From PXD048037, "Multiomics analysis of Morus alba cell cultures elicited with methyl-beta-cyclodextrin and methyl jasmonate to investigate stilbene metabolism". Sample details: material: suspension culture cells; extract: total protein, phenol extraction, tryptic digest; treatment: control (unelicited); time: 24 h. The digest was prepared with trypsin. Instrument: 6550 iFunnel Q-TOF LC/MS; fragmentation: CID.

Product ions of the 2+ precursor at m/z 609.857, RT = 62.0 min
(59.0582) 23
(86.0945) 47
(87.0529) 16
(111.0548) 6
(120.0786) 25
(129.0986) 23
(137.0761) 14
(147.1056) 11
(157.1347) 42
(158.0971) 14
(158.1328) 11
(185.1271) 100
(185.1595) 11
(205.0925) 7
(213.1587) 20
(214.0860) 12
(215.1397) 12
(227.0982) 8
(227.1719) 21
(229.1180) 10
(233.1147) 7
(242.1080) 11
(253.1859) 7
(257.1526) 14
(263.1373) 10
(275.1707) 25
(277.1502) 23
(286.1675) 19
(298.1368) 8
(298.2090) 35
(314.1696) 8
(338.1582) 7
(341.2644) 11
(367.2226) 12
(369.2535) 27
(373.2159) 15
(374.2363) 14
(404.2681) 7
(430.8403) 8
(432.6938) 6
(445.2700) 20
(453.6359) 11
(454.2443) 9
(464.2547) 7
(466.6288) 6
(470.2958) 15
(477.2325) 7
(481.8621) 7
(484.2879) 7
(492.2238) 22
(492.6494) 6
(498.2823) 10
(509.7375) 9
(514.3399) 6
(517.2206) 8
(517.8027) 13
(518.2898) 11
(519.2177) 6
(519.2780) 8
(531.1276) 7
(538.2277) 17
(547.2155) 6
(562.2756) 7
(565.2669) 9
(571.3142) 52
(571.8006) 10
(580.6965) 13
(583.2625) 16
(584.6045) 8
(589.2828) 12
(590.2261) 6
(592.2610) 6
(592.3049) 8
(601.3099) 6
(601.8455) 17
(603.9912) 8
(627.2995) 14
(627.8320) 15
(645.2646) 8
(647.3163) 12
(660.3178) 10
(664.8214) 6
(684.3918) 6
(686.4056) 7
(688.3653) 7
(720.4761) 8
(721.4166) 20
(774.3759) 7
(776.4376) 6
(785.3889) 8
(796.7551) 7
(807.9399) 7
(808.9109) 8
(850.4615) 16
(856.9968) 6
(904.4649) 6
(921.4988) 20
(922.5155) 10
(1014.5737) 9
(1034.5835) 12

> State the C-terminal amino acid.
K (lysine).

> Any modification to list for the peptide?
None.

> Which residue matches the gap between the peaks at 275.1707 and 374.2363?
A residue mass of 99.0684, that of valine (V), matches the observed gap of 99.0656.

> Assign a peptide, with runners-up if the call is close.
1. ALLAEYIAVQK (high)

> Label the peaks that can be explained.
185.13 -> b_2, 86.09 -> L/I immonium, 157.13 -> a_2, 298.21 -> b_3, 369.25 -> b_4, 275.17 -> y_2, 921.50 -> y_8, 445.27 -> y_4, 721.42 -> y_6, 850.46 -> y_7, 470.30 -> a_5, 374.24 -> y_3, 517.80 -> y_9^2, 1034.58 -> y_9, 498.28 -> b_5, 314.17 -> int(LAE), 477.23 -> int(LAEY), 904.46 -> y_8-NH3